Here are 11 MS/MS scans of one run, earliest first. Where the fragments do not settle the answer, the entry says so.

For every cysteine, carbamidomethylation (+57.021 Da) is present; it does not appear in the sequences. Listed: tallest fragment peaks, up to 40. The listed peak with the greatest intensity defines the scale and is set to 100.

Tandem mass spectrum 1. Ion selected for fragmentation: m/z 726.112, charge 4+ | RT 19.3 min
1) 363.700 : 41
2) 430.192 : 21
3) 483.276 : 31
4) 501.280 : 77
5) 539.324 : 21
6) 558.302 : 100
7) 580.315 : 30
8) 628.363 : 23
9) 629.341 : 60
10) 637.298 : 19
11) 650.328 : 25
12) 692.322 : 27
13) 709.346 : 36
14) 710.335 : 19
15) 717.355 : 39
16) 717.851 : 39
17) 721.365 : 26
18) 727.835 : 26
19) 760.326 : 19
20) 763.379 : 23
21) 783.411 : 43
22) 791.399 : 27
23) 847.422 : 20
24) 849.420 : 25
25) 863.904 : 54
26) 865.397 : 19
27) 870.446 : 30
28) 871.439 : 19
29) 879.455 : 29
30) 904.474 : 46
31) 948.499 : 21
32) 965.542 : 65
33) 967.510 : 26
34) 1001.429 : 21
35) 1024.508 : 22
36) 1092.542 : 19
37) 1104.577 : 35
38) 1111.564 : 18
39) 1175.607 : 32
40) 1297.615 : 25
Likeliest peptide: none found
Precursor neutral mass: 2900.419 Da

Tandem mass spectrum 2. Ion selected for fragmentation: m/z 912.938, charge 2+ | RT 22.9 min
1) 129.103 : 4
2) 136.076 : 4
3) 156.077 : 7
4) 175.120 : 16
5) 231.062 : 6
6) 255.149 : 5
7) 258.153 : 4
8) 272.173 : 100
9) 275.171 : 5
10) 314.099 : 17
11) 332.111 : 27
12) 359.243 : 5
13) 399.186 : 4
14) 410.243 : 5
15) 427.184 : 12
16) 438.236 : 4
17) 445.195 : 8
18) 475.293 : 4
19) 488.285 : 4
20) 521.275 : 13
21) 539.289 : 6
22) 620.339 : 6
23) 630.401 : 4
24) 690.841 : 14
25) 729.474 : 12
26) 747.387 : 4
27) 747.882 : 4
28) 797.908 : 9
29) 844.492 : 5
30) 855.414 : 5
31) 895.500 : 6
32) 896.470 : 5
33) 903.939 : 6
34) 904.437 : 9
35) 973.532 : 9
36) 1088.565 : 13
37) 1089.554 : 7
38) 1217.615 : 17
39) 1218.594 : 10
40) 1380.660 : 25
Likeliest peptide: DDTIYEDEDVK[+14.0157]EAIR (probable, 90%)
PTMs: methylation on K11
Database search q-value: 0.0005
Precursor neutral mass: 1823.861 Da
Peaks accounted for:
175.120 → y1
359.243 → y3
488.285 → y4
630.401 → y5
729.474 → y6
844.492 → y7
973.532 → y8
1088.565 → y9
1217.615 → y10
1380.660 → y11
690.841 → y11²⁺
747.387 → y12²⁺
797.908 → y13²⁺
855.414 → y14²⁺
231.062 → b2
332.111 → b3
445.195 → b4
314.099 → b3-H2O
427.184 → b4-H2O
903.939 → p-H2O²⁺
904.437 → p-NH3²⁺
136.076 → imm Y
747.882 → y12²⁺+i

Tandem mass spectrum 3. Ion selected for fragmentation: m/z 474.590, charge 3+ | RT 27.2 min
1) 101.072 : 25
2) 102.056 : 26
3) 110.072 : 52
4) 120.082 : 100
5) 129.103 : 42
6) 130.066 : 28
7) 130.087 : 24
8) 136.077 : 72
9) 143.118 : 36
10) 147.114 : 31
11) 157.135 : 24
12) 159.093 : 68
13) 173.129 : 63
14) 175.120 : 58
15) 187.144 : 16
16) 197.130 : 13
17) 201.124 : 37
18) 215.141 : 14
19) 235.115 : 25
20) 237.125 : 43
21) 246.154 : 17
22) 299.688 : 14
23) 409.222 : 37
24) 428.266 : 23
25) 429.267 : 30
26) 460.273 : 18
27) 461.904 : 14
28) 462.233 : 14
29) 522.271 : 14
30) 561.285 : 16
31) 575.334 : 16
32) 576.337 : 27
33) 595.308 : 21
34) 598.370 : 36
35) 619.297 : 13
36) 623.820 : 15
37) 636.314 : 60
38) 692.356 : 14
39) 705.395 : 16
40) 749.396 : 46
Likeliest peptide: AIK[+14.0157]ELEEWYAR (outside chance, 20%) or AIKELEE[+14.0157]WYAR (outside chance, 5%) or AIKELE[+14.0157]EWYAR (outside chance, 5%) or AIKE[+14.0157]LEEWYAR (outside chance, 5%) or other (favoured, 65%)
Positional isomers that this scan does not fully resolve.
Precursor neutral mass: 1420.748 Da
Peaks accounted for (best match):
175.120 → y1
246.154 → y2
409.222 → y3
595.308 → y4
157.135 → a2
102.056 → imm E
136.077 → imm Y
159.093 → imm W

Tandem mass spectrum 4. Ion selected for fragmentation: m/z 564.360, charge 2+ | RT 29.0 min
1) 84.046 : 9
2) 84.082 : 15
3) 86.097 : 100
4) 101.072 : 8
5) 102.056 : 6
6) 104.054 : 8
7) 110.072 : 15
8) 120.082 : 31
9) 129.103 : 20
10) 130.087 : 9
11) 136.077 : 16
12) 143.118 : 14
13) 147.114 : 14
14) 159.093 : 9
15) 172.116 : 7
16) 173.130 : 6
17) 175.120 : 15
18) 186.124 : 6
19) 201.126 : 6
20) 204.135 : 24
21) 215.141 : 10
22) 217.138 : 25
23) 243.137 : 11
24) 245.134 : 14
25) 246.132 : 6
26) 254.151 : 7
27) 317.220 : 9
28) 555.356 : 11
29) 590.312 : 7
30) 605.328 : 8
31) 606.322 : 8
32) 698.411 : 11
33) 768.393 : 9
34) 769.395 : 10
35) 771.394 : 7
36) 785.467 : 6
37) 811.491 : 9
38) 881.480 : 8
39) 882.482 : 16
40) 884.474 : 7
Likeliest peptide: EK[+14.0157]VDLVLLGK (outside chance, 30%) or E[+14.0157]KVDLVLLGK (outside chance, 10%) or other (uncertain, 60%)
Positional isomers that this scan does not fully resolve.
Precursor neutral mass: 1126.705 Da
Peaks accounted for (best match):
147.114 → y1
204.135 → y2
317.220 → y3
698.411 → b6
811.491 → b7
129.103 → y1-H2O
130.087 → y1-NH3
186.124 → y2-H2O
254.151 → b2-H2O
102.056 → a1
555.356 → p-H2O²⁺
84.046 → imm E-H2O
84.082 → imm K-NH3
86.097 → imm L/I

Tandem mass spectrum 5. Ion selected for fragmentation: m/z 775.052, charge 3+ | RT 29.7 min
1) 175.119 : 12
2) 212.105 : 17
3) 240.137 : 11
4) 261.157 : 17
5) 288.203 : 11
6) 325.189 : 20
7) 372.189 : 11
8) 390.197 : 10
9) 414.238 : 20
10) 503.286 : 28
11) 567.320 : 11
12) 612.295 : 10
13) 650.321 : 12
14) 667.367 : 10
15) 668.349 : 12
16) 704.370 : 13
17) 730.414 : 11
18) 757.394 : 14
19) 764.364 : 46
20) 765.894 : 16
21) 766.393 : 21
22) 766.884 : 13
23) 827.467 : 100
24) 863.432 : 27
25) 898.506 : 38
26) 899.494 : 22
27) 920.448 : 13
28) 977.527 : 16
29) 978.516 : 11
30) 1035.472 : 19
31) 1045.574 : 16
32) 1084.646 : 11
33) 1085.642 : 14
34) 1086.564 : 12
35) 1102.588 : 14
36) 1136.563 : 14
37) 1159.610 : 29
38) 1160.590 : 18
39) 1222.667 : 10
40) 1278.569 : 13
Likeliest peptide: YGK[+14.0157]DATNVGDEGGFAPNILENK (favoured, 65%) or YGKD[+14.0157]ATNVGDEGGFAPNILENK (outside chance, 20%) or other (outside chance, 15%)
Positional isomers that this scan does not fully resolve.
Precursor neutral mass: 2322.134 Da
Peaks accounted for (best match):
261.157 → y2
390.197 → y3
503.286 → y4
730.414 → y6
827.467 → y7
414.238 → y7²⁺
898.506 → y8
1045.574 → y9
1102.588 → y10
1159.610 → y11
650.321 → b6
764.364 → b7
863.432 → b8
920.448 → b9
1035.472 → b10
1278.569 → b13
372.189 → y3-H2O
212.105 → internal-PN
325.189 → internal-PNI
567.320 → internal-PNILE

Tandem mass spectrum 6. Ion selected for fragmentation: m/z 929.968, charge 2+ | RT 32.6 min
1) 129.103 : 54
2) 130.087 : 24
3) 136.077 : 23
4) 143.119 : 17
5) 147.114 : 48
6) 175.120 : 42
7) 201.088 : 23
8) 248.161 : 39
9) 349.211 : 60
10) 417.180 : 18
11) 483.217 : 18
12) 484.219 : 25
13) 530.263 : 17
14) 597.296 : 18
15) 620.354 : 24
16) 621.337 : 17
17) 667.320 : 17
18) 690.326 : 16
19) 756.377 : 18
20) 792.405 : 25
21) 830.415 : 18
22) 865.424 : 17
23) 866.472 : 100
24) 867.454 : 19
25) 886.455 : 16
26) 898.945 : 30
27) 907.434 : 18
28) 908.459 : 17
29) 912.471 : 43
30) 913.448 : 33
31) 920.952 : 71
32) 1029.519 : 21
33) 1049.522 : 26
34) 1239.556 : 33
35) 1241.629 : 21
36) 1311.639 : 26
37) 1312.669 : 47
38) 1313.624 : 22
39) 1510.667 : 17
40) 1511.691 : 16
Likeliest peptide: unknown
Precursor neutral mass: 1857.921 Da

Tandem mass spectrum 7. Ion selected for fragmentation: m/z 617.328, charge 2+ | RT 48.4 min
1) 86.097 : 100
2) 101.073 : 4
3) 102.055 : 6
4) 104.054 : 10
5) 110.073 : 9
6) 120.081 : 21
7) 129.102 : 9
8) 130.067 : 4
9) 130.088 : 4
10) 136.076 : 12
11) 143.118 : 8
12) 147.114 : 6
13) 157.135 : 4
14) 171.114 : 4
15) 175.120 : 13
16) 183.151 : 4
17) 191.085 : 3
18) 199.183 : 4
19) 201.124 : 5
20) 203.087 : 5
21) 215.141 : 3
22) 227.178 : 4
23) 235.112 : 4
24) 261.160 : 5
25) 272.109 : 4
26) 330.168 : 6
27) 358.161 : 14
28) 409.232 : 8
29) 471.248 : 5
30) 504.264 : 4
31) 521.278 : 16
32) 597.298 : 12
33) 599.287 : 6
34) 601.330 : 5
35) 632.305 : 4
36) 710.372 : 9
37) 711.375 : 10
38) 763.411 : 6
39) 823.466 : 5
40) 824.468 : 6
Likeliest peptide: [+27.9949]-TDLLLEPYNK (probable, 85%) or other (outside chance, 15%)
PTMs: formylation on the N-terminus
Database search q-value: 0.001
Precursor neutral mass: 1232.641 Da
Peaks accounted for:
147.114 → y1
261.160 → y2
521.278 → y4
763.411 → y6
358.161 → b3
471.248 → b4
129.102 → y1-H2O
130.088 → y1-NH3
632.305 → y5-H2O
102.055 → a1
330.168 → a3
199.183 → internal-LL-CO
227.178 → internal-LL
86.097 → imm L/I
136.076 → imm Y

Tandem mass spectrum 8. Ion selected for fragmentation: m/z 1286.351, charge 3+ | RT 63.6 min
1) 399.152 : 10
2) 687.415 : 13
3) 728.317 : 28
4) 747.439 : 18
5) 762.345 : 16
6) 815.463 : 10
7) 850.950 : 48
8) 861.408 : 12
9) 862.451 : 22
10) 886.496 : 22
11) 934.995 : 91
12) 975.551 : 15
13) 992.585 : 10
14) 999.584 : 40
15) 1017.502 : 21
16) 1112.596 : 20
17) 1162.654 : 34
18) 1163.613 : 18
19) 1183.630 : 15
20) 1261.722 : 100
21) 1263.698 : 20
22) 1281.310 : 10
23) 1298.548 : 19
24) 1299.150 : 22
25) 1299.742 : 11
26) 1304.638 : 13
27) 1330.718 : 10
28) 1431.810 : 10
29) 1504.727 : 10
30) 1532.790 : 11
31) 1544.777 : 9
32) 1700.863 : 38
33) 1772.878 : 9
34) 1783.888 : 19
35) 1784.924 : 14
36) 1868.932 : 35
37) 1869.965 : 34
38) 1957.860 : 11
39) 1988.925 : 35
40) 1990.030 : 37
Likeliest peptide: K[+14.0157]GSITSVQAIYVPADDLTDPAPATTFAHLDATTVLSR (outside chance, 35%) or other (favoured, 65%)
Precursor neutral mass: 3856.031 Da
Peaks accounted for:
747.439 → y7
862.451 → y8
975.551 → y9
1112.596 → y10
1183.630 → y11
1330.718 → y12
1532.790 → y14
1700.863 → y16
850.950 → y16²⁺
934.995 → y18²⁺
687.415 → b7
815.463 → b8
886.496 → b9
999.584 → b10
1162.654 → b11
1261.722 → b12
399.152 → internal-PADD

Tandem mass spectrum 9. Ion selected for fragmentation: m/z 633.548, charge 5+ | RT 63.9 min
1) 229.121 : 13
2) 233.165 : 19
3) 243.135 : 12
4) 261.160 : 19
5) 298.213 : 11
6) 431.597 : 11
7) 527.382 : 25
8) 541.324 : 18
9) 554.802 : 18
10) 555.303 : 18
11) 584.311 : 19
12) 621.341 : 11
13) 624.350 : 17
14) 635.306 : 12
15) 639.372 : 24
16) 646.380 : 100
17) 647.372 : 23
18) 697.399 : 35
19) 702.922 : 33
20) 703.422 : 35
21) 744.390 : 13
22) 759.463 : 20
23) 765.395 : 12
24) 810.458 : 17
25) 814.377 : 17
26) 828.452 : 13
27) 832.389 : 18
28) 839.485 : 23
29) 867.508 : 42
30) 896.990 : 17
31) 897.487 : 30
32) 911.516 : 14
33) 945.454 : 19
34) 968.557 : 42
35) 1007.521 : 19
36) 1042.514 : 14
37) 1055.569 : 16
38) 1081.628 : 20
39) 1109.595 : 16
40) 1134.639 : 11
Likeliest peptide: KDGNASGTTLLEALDCILPPTRPTDK[+14.0157]PLR (outside chance, 30%) or KDGNASGTTLLEALDCILPPTRPTD[+14.0157]KPLR (outside chance, 5%) or other (favoured, 65%)
Positional isomers that this scan does not fully resolve.
Precursor neutral mass: 3162.704 Da
Peaks accounted for (best match):
646.380 → y11²⁺
702.922 → y12²⁺
759.463 → y13²⁺
839.485 → y14²⁺
896.990 → y15²⁺
832.389 → b9
945.454 → b10
814.377 → b9-H2O
703.422 → y12²⁺+i
897.487 → y15²⁺+i

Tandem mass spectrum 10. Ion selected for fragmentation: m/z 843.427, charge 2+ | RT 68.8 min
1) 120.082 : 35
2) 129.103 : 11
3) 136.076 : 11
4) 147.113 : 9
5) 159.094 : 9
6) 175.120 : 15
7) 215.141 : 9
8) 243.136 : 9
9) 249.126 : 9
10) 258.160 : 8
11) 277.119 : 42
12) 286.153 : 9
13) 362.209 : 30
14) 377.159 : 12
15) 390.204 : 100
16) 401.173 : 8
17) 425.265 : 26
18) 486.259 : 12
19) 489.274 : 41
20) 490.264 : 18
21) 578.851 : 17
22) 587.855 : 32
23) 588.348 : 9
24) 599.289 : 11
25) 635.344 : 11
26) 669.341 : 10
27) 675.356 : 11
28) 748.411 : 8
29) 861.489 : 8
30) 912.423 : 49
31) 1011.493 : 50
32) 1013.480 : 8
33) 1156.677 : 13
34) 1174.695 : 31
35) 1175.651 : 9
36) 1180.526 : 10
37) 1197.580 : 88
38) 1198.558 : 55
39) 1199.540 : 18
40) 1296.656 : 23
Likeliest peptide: [+27.9949]-TFLVWVNEEDHLR (probable, 85%) or other (outside chance, 15%)
PTMs: formylation on the N-terminus
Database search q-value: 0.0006
Precursor neutral mass: 1684.839 Da
Peaks accounted for:
175.120 → y1
425.265 → y3
669.341 → y5
912.423 → y7
1011.493 → y8
1197.580 → y9
599.289 → y9²⁺
277.119 → b2
390.204 → b3
489.274 → b4
675.356 → b5
249.126 → a2
362.209 → a3
120.082 → imm F
159.094 → imm W

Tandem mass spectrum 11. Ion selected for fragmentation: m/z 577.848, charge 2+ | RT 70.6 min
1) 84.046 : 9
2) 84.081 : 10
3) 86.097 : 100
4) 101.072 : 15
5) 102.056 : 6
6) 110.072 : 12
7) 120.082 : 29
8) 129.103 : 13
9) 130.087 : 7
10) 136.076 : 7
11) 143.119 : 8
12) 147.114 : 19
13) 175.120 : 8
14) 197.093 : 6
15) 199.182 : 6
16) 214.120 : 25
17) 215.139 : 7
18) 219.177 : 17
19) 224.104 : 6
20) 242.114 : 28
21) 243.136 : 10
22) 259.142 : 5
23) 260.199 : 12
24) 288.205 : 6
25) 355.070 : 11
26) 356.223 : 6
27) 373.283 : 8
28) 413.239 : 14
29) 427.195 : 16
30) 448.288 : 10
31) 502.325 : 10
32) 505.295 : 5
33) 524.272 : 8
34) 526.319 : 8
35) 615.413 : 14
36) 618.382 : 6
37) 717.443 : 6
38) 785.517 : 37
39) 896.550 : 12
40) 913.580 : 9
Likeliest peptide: [+27.9949]-NVQGIIEILK (probable, 90%)
PTMs: formylation on the N-terminus
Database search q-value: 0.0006
Precursor neutral mass: 1153.681 Da
Peaks accounted for:
147.114 → y1
260.199 → y2
373.283 → y3
502.325 → y4
615.413 → y5
785.517 → y7
913.580 → y8
242.114 → b2
427.195 → b4
129.103 → y1-H2O
130.087 → y1-NH3
896.550 → y8-NH3
448.288 → y8-H2O²⁺
224.104 → b2-H2O
214.120 → a2
215.139 → internal-IE-CO
243.136 → internal-IE
413.239 → internal-GIIE
84.046 → imm E-H2O
84.081 → imm K-NH3
86.097 → imm L/I
101.072 → imm Q
102.056 → imm E

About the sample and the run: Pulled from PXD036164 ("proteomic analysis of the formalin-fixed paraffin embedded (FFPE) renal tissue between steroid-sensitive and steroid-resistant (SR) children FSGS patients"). Species of origin: Homo sapiens. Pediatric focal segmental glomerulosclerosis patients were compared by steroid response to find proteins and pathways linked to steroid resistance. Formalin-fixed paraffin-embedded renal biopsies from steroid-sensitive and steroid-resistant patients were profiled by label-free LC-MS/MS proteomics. Recorded for this sample: material: kidney biopsy, formalin-fixed paraffin-embedded; clinical group: focal segmental glomerulosclerosis (children). The protease here was trypsin. Peptides were fragmented with HCD and the spectra were recorded on Q Exactive HF.